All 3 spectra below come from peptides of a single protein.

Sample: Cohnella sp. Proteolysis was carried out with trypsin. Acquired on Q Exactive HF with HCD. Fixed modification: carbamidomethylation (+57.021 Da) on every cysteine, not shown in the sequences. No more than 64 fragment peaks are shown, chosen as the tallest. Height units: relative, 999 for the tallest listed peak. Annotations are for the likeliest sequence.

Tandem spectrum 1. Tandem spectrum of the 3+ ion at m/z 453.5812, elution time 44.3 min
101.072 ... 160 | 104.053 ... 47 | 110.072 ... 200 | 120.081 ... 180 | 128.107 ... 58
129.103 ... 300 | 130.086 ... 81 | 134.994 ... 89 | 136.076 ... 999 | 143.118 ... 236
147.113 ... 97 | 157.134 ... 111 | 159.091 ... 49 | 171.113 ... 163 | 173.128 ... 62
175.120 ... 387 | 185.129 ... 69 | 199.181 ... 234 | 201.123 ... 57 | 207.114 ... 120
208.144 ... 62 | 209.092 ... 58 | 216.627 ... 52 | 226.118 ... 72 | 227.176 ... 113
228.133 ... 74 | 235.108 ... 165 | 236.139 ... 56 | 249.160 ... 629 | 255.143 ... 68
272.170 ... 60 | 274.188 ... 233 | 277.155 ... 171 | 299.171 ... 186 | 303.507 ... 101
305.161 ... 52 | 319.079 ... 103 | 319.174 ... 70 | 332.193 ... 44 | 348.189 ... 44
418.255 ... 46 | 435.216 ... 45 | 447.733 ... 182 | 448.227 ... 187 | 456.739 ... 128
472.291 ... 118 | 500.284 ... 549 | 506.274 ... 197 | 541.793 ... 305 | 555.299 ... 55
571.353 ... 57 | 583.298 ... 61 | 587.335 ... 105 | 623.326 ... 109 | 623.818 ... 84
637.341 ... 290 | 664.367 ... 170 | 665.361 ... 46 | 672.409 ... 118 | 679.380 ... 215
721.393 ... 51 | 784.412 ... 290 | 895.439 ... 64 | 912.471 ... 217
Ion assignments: 175.120 y(1), 274.188 y(2), 500.284 y(4), 637.341 y(5), 319.174 y(5) 2+, 784.412 y(6), 912.471 y(7), 456.739 y(7) 2+, 506.274 y(8) 2+, 541.793 y(9) 2+, 623.326 y(10) 2+, 277.155 b(2), 348.189 b(3), 895.439 y(7)-NH3, 447.733 y(7)-H2O 2+, 448.227 y(7)-NH3 2+, 249.160 a(2), 143.118 internal-AV-CO, 171.113 internal-AV, 207.114 internal-YA-CO, 228.133 internal-VQ, 235.108 internal-YA, 299.171 internal-AVQ, 101.072 immonium Q, 110.072 immonium H, 120.081 immonium F, 136.076 immonium Y
Candidate sequences:
#1 LYAVQFHPEVR - 99%

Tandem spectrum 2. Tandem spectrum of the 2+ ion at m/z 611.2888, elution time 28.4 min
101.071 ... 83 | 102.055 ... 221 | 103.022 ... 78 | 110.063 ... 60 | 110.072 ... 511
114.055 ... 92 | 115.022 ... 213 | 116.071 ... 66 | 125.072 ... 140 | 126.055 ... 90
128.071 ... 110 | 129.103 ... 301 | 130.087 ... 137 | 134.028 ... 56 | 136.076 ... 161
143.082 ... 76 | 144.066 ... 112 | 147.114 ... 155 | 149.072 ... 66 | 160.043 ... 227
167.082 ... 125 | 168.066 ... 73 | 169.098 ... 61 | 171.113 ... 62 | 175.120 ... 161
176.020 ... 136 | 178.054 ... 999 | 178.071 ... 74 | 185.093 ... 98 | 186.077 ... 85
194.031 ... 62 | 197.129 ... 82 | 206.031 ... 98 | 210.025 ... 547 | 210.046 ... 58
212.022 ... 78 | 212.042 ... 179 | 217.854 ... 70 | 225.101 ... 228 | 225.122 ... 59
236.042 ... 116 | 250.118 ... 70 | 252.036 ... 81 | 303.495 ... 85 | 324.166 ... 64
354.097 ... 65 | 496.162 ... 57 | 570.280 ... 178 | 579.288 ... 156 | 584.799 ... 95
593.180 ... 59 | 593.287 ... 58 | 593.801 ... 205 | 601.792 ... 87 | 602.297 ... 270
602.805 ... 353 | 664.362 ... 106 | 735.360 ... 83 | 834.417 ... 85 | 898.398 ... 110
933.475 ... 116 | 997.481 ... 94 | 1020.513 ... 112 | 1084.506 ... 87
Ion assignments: 175.120 y(1), 735.360 y(6), 898.398 y(7), 997.481 y(8), 1084.506 y(9), 225.101 b(2), 324.166 b(3), 834.417 y(7)-CH4SO, 1020.513 y(9)-CH4SO, 579.288 prec-CH4SO 2+, 102.055 immonium E, 110.072 immonium H, 136.076 immonium Y
Candidate sequences:
#1 HSVYGNEM[Oxidation]IR - 98%

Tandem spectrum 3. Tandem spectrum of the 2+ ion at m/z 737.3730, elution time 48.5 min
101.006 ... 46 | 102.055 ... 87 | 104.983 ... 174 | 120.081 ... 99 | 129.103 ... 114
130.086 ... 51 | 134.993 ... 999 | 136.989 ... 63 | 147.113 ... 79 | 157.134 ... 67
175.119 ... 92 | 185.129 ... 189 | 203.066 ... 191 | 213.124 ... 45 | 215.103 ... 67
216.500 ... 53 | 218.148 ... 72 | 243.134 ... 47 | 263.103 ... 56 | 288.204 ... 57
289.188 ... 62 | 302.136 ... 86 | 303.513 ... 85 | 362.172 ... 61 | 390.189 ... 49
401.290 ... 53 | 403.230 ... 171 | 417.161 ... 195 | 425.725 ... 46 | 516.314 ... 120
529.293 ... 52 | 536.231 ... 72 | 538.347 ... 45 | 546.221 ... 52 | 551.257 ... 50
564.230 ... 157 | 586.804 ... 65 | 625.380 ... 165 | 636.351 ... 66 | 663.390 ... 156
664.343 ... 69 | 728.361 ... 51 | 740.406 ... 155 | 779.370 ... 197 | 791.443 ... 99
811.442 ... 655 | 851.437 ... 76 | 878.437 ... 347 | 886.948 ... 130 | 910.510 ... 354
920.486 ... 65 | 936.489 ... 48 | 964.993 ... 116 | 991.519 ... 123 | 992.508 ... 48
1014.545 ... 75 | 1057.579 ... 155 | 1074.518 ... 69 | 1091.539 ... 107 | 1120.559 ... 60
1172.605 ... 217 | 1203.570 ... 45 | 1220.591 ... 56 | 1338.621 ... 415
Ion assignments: 175.119 y(1), 288.204 y(2), 401.290 y(3), 538.347 y(4), 625.380 y(5), 740.406 y(6), 811.442 y(7), 910.510 y(8), 1057.579 y(9), 529.293 y(9) 2+, 1172.605 y(10), 586.804 y(10) 2+, 203.066 b(2), 302.136 b(3), 417.161 b(4), 564.230 b(5), 546.221 b(5)-H2O, 536.231 a(5), 728.361 prec-H2O 2+, 362.172 internal-VDF, 120.081 immonium F
Candidate sequences:
#1 SDVDFVADSHLIR - 99%
Apparently also in the isolation window: LGEHNIDVLEGNEQFINAAK/3 at m/z 737.71, with 147.113 y(1), 218.148 y(2), 289.188 y(3), 403.230 y(4), 516.314 y(5), 551.257 b(5), 664.343 b(6), 779.370 b(7), 791.443 y(7), 878.437 b(8), 920.486 y(8), 991.519 b(9), 1120.559 b(10), 1220.591 y(11)

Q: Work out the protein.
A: GMP synthase [glutamine-hydrolyzing] (guaA, A0ABT6TQW2, Cohnella hashimotonis).

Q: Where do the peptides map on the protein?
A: SDVDFVADSHLIR (106-118), LYAVQFHPEVR (162-172), HSVYGNEMIR (173-182).

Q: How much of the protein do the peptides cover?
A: Sequence coverage: 34/509 residues, 7%.